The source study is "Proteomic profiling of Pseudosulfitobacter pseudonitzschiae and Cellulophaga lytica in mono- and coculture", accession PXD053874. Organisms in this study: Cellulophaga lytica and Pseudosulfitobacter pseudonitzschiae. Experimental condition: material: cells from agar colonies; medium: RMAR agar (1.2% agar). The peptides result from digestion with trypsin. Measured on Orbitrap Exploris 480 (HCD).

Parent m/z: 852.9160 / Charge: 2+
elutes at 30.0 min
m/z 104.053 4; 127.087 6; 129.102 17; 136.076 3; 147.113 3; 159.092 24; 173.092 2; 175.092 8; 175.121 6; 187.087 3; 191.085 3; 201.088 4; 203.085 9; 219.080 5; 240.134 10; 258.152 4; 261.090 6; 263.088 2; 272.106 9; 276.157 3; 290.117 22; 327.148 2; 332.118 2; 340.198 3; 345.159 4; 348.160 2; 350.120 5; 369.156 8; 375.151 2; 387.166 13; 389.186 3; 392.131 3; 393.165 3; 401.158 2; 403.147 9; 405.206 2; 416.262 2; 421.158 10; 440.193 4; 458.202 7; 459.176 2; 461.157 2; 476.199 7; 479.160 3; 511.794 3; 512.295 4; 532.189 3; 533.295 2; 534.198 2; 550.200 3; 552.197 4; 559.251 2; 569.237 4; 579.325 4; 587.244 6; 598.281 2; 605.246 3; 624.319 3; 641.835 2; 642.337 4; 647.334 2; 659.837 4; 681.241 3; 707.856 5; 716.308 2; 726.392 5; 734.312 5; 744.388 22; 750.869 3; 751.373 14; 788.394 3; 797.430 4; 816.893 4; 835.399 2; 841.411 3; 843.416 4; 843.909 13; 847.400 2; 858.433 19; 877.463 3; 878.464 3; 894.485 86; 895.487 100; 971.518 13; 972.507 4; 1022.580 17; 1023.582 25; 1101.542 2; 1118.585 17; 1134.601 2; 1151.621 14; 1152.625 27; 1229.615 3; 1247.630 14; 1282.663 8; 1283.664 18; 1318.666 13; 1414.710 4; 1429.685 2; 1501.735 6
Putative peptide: EAWAEFINPNKEEK
How sure: secure
Runners-up: none found
Chemical formula: C77H113N19O25; Error: +1.1 ppm; Source protein: 3-methyl-2-oxobutanoate dehydrogenase (2-methylpropanoyl-transferring) (Celly_2779, F0RB19); Location: 352-365; Taxon: Cellulophaga lytica; Neutral mass: 1703.817 Da; Order not fixed by the main ion series: K11-E12
Labelled peaks: 147.113 is y(1)+ | 276.157 is y(2)+ | 533.295 is y(4)+ | 647.334 is y(5)+ | 744.388 is y(6)+ | 858.433 is y(7)+ | 971.518 is y(8)+ | 1118.585 is y(9)+ | 1247.630 is y(10)+ | 624.319 is y(10)++ | 1318.666 is y(11)+ | 659.837 is y(11)++ | 788.394 is y(13)++ | 201.088 is b(2)+ | 387.166 is b(3)+ | 458.202 is b(4)+ | 587.244 is b(5)+ | 734.312 is b(6)+ | 847.400 is b(7)+ | 1429.685 is b(12)+ | 129.102 is y(1)-H2O+ | 841.411 is y(7)-NH3+ | 1229.615 is y(10)-H2O+ | 369.156 is b(3)-H2O+ | 440.193 is b(4)-H2O+ | 569.237 is b(5)-H2O+ | 716.308 is b(6)-H2O+ | 173.092 is a(2)+ | 559.251 is a(5)+ | 843.909 is prec-H2O++ | 340.198 is int PNK | 598.281 is int PNKEE | 159.092 is imm. W
Likely co-fragmented peptide: AMSMMEKPAFYQLR (2+, m/z 851.91): 203.085 is b(2)+ | 290.117 is b(3)+ | 416.262 is y(3)+ | 421.158 is b(4)+ | 552.197 is b(5)+ | 579.325 is y(4)+ | 681.241 is b(6)+ | 726.392 is y(5)+ | 797.430 is y(6)+ | 894.485 is y(7)+ | 1022.580 is y(8)+ | 1151.621 is y(9)+ | 1282.663 is y(10)+